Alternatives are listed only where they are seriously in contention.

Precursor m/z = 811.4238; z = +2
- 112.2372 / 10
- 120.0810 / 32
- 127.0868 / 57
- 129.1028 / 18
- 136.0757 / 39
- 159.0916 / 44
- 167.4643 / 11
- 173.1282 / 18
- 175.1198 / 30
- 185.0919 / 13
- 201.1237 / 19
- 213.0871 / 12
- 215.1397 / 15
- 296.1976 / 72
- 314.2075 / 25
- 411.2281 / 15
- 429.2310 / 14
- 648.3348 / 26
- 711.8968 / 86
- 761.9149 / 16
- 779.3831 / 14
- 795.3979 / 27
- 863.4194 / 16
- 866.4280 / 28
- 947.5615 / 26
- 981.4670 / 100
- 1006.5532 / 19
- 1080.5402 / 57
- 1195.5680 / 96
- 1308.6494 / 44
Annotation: [(175.1198, "y1 +R"), (648.3348, "y6"), (795.3979, "y7 +F"), (866.4280, "y8 +A"), (981.4670, "y9 +D"), (1080.5402, "y10 +V"), (1195.5680, "y11 +D"), (1308.6494, "y12 +L"), (201.1237, "b2 +LS"), (314.2075, "b3 +L"), (296.1976, "b3-H2O"), (173.1282, "a2"), (120.0810, "immonium F")]
Candidate peptides:
#1 LSLLDVDAFAVESSR (secure, 99%)
Mass error: -1.8 ppm | Share of listed intensity explained: 58% | Bonds covered: 9 of 14 | Organism: Pseudomonas aeruginosa | Precursor neutral mass: 1620.833 Da

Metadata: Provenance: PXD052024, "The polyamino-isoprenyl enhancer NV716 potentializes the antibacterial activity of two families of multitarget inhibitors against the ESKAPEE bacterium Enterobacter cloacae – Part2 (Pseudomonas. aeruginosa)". Species sampled: Pseudomonas aeruginosa BWHPSA046. Experimental condition: strain: PAO1; material: total cell lysate; extract: streptavidin enrichment of desthiobiotin-clicked proteins. Protein digestion was performed with trypsin. Recorded on Q Exactive Plus. Peaks come from MaxQuant's processed lists, in which most multiply charged fragments are given as 1+.